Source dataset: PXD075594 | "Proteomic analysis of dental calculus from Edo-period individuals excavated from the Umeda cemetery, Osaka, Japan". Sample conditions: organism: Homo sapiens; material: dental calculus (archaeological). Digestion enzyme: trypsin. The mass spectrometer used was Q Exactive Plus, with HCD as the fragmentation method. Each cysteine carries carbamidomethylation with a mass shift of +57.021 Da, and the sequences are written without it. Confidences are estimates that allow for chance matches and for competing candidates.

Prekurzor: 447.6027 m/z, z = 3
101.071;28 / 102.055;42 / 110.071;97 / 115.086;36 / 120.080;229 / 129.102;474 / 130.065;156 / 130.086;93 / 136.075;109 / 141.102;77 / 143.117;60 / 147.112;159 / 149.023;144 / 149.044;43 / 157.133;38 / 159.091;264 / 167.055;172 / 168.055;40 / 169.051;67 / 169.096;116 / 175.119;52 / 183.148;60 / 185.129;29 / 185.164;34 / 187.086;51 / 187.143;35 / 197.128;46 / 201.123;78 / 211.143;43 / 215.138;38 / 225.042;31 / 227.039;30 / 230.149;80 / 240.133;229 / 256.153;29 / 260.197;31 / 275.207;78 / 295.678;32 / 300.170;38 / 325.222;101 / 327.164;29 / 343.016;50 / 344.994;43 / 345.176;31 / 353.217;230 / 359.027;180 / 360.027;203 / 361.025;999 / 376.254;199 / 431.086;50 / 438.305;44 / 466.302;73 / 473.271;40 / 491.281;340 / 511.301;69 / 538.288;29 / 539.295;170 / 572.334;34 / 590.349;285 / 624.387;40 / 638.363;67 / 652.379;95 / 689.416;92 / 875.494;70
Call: unknown